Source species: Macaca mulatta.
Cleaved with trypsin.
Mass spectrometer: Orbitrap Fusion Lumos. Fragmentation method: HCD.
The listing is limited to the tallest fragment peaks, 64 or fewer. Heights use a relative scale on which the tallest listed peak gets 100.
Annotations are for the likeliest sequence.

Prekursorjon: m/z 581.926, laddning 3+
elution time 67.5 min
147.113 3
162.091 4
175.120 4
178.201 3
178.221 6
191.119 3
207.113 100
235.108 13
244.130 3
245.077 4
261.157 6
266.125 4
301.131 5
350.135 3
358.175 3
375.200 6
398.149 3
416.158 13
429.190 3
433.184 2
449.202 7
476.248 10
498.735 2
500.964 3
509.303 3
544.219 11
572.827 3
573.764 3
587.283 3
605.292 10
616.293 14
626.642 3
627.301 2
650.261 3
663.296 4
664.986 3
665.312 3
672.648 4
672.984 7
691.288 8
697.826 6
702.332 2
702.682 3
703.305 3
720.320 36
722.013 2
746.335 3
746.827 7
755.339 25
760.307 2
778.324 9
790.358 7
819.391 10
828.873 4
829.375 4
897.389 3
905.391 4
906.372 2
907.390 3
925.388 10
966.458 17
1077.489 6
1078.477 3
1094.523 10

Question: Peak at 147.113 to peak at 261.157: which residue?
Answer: That is a gap of 114.044, so it matches asparagine (N) (residue mass 114.043).

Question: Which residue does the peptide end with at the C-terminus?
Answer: Lysine, symbol K.

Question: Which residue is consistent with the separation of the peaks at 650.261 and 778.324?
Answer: A gap of 128.063 fits glutamine (Q), residue mass 128.059.

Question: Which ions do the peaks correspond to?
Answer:
147.113: y(1)
261.157: y(2)
375.200: y(3)
476.248: y(4)
605.292: y(5)
720.320: y(6)
819.391: y(7)
966.458: y(8)
1094.523: y(9)
616.293: y(10)(2+)
697.826: y(11)(2+)
755.339: y(12)(2+)
828.873: y(13)(2+)
235.108: b(2)
350.135: b(3)
650.261: b(5)
778.324: b(6)
925.388: b(7)
244.130: y(2)-NH3
358.175: y(3)-NH3
587.283: y(5)-H2O
1077.489: y(9)-NH3
746.335: y(12)-H2O(2+)
746.827: y(12)-NH3(2+)
760.307: b(6)-H2O
207.113: a(2)
897.389: a(7)
245.077: internal DE
266.125: internal HQ
301.131: internal YH
416.158: internal DYH
429.190: internal YHQ
544.219: internal DYHQ
829.375: y(13)(2+)+i

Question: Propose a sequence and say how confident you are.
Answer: SFDYHQFVDETNNK
Conf.: almost certain, 99%